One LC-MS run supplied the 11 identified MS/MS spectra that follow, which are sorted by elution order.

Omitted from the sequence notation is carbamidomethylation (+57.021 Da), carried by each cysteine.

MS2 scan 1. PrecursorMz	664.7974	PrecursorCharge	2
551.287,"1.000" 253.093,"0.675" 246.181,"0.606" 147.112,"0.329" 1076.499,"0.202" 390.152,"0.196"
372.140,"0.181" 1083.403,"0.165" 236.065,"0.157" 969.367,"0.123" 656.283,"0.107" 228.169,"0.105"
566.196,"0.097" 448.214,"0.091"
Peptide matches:
- DHHQYTADDVK - good
Share of listed intensity explained: 64%
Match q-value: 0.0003
Ion assignments: 147.112 is y1; 228.169 is y2-18; 246.181 is y2; 253.093 is b2; 372.140 is b3-18; 390.152 is b3; 656.283 is parent-17(2+); 1076.499 is y9; 1083.403 is b9

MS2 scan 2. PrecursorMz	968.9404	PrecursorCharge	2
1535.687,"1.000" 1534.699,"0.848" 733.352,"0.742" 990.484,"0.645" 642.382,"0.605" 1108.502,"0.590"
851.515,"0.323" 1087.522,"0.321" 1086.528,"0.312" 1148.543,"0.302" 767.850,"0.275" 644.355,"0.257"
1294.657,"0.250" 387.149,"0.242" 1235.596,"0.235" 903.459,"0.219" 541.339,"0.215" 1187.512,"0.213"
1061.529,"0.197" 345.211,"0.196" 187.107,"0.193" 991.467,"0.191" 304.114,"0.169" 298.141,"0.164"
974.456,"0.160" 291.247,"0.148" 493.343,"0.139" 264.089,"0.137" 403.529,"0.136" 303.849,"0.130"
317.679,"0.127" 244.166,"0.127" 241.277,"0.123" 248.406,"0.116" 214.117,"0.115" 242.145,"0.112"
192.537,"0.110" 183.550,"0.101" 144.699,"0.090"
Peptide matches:
- VSESPSDSSASGLGQSNAEK - good
Share of listed intensity explained: 40%
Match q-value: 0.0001
Ion assignments: 187.107 is b2; 298.141 is b3-18; 304.114 is int SES; 387.149 is int SPSD; 733.352 is y7; 767.850 is y16(2+); 903.459 is y9; 990.484 is y10; 1061.529 is y11; 1148.543 is y12; 1235.596 is y13; 1534.699 is y16

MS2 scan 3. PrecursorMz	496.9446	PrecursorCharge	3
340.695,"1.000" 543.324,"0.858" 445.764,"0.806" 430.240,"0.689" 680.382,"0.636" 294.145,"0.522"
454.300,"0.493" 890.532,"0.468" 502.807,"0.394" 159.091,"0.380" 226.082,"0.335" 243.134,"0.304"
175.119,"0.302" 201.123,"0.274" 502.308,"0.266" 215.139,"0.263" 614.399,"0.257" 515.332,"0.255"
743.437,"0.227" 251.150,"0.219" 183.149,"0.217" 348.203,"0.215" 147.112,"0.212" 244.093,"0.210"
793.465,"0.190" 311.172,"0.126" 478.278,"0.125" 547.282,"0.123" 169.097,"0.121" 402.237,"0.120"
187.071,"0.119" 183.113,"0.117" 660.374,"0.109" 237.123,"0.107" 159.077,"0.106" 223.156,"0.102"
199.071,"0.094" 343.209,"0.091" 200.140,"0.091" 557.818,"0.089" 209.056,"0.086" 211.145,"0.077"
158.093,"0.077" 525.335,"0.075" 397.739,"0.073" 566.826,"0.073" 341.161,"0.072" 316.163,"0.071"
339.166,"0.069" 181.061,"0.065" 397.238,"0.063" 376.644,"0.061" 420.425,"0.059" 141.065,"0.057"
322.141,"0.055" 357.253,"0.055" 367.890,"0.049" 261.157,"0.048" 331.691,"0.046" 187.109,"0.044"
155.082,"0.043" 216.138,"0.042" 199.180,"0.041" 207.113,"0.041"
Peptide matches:
- ENIELPLHLSPAR - firm
Share of listed intensity explained: 59%
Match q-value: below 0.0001
Ion assignments: 158.093 is y1-17; 169.097 is int PA; 175.119 is y1; 183.113 is int LS-18; 183.149 is int LP-28; 201.123 is int LS; 207.113 is y4-17(2+); 211.145 is int LP; 215.139 is int IE-28; 223.156 is int LH-28; 226.082 is b2-18; 243.134 is int IE; 244.093 is b2; 251.150 is int LH; 331.691 is y6-18(2+); 339.166 is b3-18; 340.695 is y6(2+); 343.209 is y3; 348.203 is int PLH; 397.238 is y7(2+); 430.240 is y4; 445.764 is y8(2+); 502.308 is y9(2+); 543.324 is y5; 557.818 is y10-18(2+); 566.826 is y10(2+); 680.382 is y6; 793.465 is y7

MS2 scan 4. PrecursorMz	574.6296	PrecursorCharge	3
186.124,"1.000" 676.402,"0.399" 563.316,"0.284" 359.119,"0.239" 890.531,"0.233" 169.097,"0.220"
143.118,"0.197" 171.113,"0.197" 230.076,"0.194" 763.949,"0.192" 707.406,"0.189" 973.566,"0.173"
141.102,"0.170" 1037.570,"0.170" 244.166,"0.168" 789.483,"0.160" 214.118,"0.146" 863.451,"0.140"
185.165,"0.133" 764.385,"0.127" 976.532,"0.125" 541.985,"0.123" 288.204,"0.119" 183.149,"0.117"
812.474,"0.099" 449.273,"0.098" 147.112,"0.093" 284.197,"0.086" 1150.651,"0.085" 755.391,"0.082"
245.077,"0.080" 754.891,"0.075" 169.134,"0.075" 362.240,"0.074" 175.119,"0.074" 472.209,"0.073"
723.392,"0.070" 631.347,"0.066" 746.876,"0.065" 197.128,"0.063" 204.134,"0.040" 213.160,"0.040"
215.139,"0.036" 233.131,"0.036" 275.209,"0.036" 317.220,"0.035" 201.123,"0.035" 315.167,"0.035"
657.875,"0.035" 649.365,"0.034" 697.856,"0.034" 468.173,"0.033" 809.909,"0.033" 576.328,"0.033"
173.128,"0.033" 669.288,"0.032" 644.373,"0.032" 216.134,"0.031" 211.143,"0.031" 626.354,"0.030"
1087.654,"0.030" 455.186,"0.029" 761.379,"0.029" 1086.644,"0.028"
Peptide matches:
- NVNDELM[+15.9949]TLLNSSKK - firm
Share of listed intensity explained: 53%
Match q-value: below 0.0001
Ion assignments: 147.112 is y1; 186.124 is a2; 197.128 is int TL-18; 214.118 is b2; 215.139 is int TL; 216.134 is y4-18(2+); 230.076 is int ND; 245.077 is int DE; 275.209 is y2; 315.167 is int LNS; 359.119 is int NDE; 362.240 is y3; 449.273 is y4; 563.316 is y5; 631.347 is y11-18(2+); 676.402 is y6; 697.856 is y12(2+); 754.891 is y13(2+); 755.391 is y13(2+) 13C; 789.483 is y7; 890.531 is y8; 973.566 is y9-64; 1037.570 is y9; 1150.651 is y10
Probably co-isolated: AVLVDEYLPK/2 at m/z 573.82, with 171.113 is b2; 244.166 is y2; 284.197 is b3; 764.385 is y6; 863.451 is y7; 976.532 is y8

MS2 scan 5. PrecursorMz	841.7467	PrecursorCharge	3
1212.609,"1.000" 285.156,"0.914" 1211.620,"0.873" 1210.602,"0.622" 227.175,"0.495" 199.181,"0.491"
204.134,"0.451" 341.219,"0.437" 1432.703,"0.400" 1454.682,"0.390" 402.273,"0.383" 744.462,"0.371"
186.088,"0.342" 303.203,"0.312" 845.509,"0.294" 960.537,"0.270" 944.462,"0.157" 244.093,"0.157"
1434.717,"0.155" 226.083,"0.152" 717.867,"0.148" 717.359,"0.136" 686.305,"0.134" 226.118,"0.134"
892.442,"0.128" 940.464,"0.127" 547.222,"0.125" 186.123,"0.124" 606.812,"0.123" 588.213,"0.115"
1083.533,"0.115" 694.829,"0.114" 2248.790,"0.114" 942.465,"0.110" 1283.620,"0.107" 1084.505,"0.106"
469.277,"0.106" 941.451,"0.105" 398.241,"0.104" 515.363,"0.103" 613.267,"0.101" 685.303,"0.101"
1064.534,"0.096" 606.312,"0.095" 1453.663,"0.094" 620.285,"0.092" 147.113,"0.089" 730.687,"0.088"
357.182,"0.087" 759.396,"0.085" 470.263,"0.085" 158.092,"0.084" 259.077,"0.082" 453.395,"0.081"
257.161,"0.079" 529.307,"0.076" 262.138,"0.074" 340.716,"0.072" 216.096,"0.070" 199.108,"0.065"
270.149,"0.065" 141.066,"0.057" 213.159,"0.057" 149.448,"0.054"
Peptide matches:
- NAVIAAQM[+15.9949]EFPSCQDTGTAIVVGK - firm
Share of listed intensity explained: 34%
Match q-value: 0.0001
Ion assignments: 147.113 is y1; 158.092 is a2; 186.088 is b2; 186.123 is y2-18; 204.134 is y2; 257.161 is a3; 285.156 is b3; 303.203 is y3; 398.241 is b4; 402.273 is y4; 469.277 is b5; 588.213 is int PSCQD; 744.462 is y8; 845.509 is y9; 960.537 is y10; 1432.703 is y14

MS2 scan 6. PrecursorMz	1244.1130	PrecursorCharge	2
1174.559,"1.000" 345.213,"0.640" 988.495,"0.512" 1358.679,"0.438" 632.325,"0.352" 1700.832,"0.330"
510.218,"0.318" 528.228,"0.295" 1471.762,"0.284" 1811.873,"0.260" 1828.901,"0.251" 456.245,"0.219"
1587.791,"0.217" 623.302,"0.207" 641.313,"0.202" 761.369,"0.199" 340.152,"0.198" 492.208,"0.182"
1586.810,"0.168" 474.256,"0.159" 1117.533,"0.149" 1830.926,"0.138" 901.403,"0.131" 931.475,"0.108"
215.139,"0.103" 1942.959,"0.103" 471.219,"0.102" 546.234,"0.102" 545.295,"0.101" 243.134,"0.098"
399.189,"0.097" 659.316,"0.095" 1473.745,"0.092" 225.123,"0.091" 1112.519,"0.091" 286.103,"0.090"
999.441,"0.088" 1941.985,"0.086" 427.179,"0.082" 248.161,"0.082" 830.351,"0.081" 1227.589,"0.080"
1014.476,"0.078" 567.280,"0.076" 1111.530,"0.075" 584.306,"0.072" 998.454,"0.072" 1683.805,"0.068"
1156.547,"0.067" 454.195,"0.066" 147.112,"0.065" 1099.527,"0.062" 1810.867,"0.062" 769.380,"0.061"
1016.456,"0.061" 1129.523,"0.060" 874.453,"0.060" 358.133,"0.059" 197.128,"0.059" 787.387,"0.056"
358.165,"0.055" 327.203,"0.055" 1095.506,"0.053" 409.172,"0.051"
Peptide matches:
- ELDSTIQNDLLAGEGGLESAEPTK - firm
Share of listed intensity explained: 80%
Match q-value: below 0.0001
Ion assignments: 147.112 is y1; 215.139 is a2; 225.123 is b2-18; 243.134 is b2; 248.161 is y2; 327.203 is y3-18; 340.152 is b3-18; 345.213 is y3; 358.133 is int QND; 358.165 is b3; 399.189 is int AEPT; 427.179 is b4-18; 456.245 is y4-18; 471.219 is int IQND; 474.256 is y4; 528.228 is b5-18; 545.295 is y5; 546.234 is b5; 623.302 is y13(2+); 632.325 is y6; 641.313 is b6-18; 761.369 is y7; 769.380 is b7-18; 787.387 is b7; 874.453 is y8; 931.475 is y9; 988.495 is y10; 998.454 is b9-18; 1016.456 is b9; 1099.527 is y11-18; 1111.530 is b10-18; 1112.519 is b10-17; 1117.533 is y11; 1156.547 is y12-18; 1174.559 is y12; 1227.589 is y13-18; 1358.679 is y14; 1471.762 is y15; 1586.810 is y16; 1683.805 is y17-17; 1700.832 is y17; 1810.867 is y18-18; 1811.873 is y18-17; 1828.901 is y18; 1941.985 is y19

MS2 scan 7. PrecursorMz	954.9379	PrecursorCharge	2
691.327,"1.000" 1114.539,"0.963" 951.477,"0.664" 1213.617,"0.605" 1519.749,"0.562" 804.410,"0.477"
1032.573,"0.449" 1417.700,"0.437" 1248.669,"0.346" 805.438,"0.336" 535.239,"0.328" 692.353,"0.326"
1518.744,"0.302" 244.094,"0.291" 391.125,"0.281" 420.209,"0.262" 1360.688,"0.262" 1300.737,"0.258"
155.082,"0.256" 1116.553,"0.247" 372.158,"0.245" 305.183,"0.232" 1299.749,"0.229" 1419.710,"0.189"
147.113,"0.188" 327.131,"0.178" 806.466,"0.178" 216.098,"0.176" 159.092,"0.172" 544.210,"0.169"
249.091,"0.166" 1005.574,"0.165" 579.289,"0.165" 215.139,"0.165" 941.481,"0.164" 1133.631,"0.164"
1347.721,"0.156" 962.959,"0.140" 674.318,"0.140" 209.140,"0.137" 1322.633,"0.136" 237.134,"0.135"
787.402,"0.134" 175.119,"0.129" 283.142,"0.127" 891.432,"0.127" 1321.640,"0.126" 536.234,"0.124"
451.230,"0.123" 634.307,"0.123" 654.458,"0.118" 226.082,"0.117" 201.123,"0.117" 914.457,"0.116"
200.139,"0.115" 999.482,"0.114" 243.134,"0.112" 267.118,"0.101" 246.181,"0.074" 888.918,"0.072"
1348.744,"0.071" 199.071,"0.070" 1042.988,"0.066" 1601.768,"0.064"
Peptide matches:
- NEM[+15.9949]TGFVYFLGVDDSAK - firm
Share of listed intensity explained: 50%
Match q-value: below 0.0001
Ion assignments: 147.113 is y1; 200.139 is y2-18; 201.123 is y2-17; 216.098 is a2; 226.082 is b2-18; 244.094 is b2; 249.091 is int M[+15.9949]T; 305.183 is y3; 327.131 is b3-64; 391.125 is b3; 420.209 is y4; 535.239 is y5; 634.307 is y6; 691.327 is y7; 804.410 is y8; 888.918 is y16-18(2+); 951.477 is y9; 1114.539 is y10; 1213.617 is y11; 1360.688 is y12; 1417.700 is y13; 1518.744 is y14

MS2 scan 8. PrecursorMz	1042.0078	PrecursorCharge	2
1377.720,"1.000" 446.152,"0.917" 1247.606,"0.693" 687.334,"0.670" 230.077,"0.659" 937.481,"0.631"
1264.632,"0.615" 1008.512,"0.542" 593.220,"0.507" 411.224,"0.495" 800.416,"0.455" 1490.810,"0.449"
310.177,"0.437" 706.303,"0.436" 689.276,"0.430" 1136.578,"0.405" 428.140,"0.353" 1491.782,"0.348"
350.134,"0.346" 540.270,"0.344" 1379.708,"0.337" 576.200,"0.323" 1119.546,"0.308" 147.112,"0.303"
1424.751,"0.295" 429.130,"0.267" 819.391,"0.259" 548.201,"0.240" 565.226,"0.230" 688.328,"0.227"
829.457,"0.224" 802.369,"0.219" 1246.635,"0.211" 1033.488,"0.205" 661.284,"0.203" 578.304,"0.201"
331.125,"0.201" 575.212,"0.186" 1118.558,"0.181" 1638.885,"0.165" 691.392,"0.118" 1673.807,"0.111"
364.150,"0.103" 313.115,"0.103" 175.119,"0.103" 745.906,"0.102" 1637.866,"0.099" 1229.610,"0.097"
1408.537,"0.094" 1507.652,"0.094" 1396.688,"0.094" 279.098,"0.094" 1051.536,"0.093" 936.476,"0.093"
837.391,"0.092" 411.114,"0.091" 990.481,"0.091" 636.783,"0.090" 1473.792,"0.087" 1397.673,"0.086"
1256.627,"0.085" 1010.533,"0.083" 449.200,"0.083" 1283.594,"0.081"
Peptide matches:
- DNTDFLLQQAHLFETYK - firm
Share of listed intensity explained: 76%
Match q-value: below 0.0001
Ion assignments: 147.112 is y1; 230.077 is b2; 310.177 is y2; 313.115 is b3-18; 331.125 is b3; 364.150 is int TDF; 411.224 is y3; 428.140 is b4-18; 429.130 is b4-17; 446.152 is b4; 540.270 is y4; 565.226 is a5; 575.212 is b5-18; 576.200 is b5-17; 593.220 is b5; 687.334 is y5; 689.276 is b6-17; 706.303 is b6; 745.906 is y12(2+); 800.416 is y6; 802.369 is b7-17; 819.391 is b7; 937.481 is y7; 1008.512 is y8; 1033.488 is parent-17(2+); 1118.558 is y9-18; 1119.546 is y9-17; 1136.578 is y9; 1246.635 is y10-18; 1247.606 is y10-17; 1264.632 is y10; 1283.594 is b11; 1377.720 is y11; 1396.688 is b12; 1473.792 is y12-17; 1490.810 is y12; 1637.866 is y13

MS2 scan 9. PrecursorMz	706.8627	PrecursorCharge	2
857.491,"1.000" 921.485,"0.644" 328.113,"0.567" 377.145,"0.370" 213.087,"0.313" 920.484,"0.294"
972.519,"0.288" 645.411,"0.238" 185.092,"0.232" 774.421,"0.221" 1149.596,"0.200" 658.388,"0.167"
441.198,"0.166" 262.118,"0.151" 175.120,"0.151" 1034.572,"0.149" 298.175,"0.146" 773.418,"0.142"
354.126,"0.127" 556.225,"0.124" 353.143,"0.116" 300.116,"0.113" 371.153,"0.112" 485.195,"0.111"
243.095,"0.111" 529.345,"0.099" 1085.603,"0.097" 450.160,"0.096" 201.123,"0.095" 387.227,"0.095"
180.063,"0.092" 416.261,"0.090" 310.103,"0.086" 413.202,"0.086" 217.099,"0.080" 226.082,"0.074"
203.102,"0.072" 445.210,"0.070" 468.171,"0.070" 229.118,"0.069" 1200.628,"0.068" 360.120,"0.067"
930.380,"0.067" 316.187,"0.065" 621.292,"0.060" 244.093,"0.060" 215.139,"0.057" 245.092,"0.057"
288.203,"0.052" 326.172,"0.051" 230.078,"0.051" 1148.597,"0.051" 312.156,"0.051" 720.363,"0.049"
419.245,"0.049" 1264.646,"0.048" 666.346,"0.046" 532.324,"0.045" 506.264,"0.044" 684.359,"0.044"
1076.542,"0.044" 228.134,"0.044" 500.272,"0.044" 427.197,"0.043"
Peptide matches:
- DPDLDPDLLMLR - good
Share of listed intensity explained: 44%
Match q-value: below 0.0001
Ion assignments: 175.120 is y1; 185.092 is a2; 201.123 is int DL-28; 213.087 is b2; 229.118 is int DL; 288.203 is y2; 300.116 is a3; 310.103 is b3-18; 326.172 is int PDL; 328.113 is b3; 413.202 is a4; 419.245 is y3; 441.198 is b4; 532.324 is y4; 556.225 is b5; 645.411 is y5; 857.491 is y7; 972.519 is y8; 1085.603 is y9; 1200.628 is y10
Probably co-isolated: FNDIFDELGALR/2 at m/z 705.36, with 262.118 is b2; 377.145 is b3; 416.261 is y4; 529.345 is y5; 658.388 is y6; 773.418 is y7; 920.484 is y8; 1148.597 is y10

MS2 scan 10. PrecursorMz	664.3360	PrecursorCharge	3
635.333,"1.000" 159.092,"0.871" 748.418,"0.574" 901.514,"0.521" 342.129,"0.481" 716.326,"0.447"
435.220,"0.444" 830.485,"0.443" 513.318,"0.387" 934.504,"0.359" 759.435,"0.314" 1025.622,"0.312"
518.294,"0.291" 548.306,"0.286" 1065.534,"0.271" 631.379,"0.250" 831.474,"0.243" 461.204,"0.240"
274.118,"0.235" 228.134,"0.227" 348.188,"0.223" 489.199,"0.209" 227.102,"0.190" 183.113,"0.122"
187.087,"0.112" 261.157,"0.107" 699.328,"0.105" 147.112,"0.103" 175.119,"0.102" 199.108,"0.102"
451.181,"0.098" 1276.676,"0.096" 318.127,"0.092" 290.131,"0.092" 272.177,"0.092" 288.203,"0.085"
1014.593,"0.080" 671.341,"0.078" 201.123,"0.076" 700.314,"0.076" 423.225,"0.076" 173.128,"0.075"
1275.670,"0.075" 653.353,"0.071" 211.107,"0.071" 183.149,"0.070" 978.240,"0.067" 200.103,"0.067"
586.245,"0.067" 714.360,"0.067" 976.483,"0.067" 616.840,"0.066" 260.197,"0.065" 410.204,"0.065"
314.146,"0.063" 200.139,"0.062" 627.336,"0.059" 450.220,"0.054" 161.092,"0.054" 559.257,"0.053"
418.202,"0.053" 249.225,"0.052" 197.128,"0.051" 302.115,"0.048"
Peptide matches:
- INPEDFPIMWLSLSSNK - firm
Share of listed intensity explained: 56%
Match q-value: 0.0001
Ion assignments: 147.112 is y1; 159.092 is imm. W; 173.128 is int LS-28; 183.113 is int LS-18; 199.108 is int PE-28; 200.139 is a2; 201.123 is int LS; 211.107 is b2-17; 227.102 is int PE; 228.134 is b2; 261.157 is y2; 290.131 is int MW-28; 318.127 is int MW; 342.129 is int PED; 348.188 is y3; 435.220 is y4; 489.199 is int PEDF; 548.306 is y5; 635.333 is y6; 716.326 is b6; 748.418 is y7; 934.504 is y8; 1065.534 is y9; 1275.670 is y11; 1276.676 is y11 13C

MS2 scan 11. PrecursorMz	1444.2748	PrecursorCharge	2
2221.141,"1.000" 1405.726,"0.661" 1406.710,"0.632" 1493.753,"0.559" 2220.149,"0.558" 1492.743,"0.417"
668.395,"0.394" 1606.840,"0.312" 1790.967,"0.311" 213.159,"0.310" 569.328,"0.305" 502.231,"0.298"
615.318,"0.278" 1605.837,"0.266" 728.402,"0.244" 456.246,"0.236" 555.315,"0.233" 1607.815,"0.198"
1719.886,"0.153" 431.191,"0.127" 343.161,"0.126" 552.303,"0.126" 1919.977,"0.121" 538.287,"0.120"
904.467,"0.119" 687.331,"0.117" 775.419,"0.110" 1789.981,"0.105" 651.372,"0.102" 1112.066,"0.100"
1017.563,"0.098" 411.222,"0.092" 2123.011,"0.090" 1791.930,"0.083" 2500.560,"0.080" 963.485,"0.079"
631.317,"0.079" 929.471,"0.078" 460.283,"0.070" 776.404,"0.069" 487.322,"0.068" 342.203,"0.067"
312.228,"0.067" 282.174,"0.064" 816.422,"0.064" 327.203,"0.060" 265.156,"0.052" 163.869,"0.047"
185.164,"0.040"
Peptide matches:
- VLVENLPGFEAILSPQYIESLDELAK - good
Share of listed intensity explained: 67%
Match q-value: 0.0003
Ion assignments: 185.164 is a2; 213.159 is b2; 312.228 is b3; 342.203 is int LVE; 343.161 is int VEN; 431.191 is int PGFE; 456.246 is int LVEN; 460.283 is y4; 502.231 is int PGFEA; 538.287 is b5-17; 555.315 is b5; 615.318 is int PGFEAI; 651.372 is b6-17; 668.395 is b6; 775.419 is y7; 904.467 is y8; 1017.563 is y9; 1405.726 is y12; 1492.743 is y13; 1493.753 is y13 13C; 1605.837 is y14; 1606.840 is y14 13C; 1789.981 is y16; 2220.149 is y20; 2221.141 is y20 13C

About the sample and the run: The sample: organism: Bdellovibrio bacteriovorus; material: cells; extract: whole cell extract; method: Q Exactive, HCD, 120 min gradient. The protease here was trypsin. Fragmentation = HCD.